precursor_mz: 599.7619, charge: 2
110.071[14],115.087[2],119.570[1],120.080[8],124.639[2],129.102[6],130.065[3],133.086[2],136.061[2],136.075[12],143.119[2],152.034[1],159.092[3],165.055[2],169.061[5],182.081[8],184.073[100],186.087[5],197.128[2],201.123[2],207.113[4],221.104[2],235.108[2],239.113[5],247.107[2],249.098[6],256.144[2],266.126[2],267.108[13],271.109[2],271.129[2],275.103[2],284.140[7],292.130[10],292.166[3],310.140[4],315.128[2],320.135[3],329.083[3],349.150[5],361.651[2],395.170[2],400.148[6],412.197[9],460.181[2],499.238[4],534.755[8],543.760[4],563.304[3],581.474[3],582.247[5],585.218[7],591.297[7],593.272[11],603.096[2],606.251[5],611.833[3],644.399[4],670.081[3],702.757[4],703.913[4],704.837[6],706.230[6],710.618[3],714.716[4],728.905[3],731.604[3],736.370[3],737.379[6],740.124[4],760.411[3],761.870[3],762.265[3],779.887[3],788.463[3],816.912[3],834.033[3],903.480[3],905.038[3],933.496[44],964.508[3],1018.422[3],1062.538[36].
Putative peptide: GQYQEPWQY (90%)
PTMs: none; Calculated monoisotopic mass: 1197.5091 Da; Share of listed intensity explained: 13%; Backbone bonds with an ion: 5 of 8; Precursor neutral mass: 1197.509 Da; Stretches of unproven order: G1-Q2, Q4-E5, P6-W7
Annotated peaks: 136.075 imm(Y), 159.092 imm(W), 169.061 b2-NH3, 182.081 y1, 186.087 b2, 292.130 y2-H2O, 310.140 y2, 349.150 b3, 460.181 b4-NH3, 593.272 y4, 606.251 b5

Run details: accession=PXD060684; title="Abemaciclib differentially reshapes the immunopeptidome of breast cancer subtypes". Source species: Homo sapiens. Sample conditions: strain: CAMA-1; material: cell line; health: breast adenocarcinoma (HR+); treatment: abemaciclib. Data were acquired on peptides that had not been treated with a protease. MS instrument: LTQ FT.